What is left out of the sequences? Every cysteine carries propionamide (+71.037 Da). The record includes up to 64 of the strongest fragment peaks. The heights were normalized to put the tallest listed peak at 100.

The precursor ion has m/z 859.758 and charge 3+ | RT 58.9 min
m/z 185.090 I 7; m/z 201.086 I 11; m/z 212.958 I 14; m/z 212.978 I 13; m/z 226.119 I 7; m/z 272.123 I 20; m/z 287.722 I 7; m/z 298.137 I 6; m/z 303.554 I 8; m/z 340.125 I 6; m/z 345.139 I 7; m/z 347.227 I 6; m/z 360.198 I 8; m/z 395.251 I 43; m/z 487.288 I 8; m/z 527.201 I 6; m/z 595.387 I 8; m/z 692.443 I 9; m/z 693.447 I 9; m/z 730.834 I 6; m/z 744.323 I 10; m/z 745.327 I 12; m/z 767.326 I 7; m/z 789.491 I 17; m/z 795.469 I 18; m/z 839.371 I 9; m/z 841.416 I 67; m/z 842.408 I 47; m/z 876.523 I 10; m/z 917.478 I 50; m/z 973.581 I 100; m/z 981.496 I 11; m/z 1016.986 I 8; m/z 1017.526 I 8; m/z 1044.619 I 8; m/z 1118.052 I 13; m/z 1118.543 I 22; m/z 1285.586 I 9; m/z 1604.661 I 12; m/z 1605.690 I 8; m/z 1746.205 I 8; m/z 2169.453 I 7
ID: AEAASDAQPSAASEGPAAPSPPPPLLR with a sodium ion in place of a proton (+21.982 Da) (unlocalised) (40%)
Precursor neutral mass: 2576.252 Da
Peak assignments:
PS internal	185.090
b(2)+	201.086
QP internal	226.119
b(3)+	272.123
AASD internal	345.139
y(7)++	395.251
y(9)++	487.288
b(6)-H2O+	527.201
y(5)+	595.387
y(6)+	692.443
b(8)+	744.323
y(7)+	789.491
y(8)+	876.523
y(19)++	917.478
y(9)+	973.581
y(20)++	981.496
y(10)+	1044.619
y(23)++	1118.052
b(18)+	1604.661

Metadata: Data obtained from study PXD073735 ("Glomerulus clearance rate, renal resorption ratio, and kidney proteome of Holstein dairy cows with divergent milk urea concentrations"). The biological material was derived from Bos taurus. Conditions of this sample: strain: German Holstein; material: kidney cortex and medulla; medium: total mixed ration, 15% crude protein. The enzyme used for digestion was trypsin. Tandem mass spectra were obtained on Q Exactive HF.